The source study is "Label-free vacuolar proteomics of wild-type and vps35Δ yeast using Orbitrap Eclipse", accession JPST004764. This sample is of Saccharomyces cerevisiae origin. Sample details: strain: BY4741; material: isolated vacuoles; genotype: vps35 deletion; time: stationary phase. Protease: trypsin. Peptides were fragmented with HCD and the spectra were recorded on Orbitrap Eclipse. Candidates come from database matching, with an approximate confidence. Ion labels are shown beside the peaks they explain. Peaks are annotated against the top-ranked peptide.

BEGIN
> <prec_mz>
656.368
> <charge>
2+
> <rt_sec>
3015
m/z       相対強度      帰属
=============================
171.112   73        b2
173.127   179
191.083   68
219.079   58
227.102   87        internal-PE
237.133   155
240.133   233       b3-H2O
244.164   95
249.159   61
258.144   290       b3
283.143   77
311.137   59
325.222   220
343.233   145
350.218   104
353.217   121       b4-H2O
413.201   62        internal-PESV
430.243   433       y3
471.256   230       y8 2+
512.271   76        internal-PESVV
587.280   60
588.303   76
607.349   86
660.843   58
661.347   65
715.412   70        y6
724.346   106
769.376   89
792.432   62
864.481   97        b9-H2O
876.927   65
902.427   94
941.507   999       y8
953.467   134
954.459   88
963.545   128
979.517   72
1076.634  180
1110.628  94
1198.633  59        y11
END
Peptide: LGSIPESVVPWK
Conf.: secure, 99%
Matched intensity: 51% | Protein: Vacuolar protein sorting-associated protein 30 (VPS30, Q02948) | Order taken from the database: P5-E6, S7-V9, P10-K12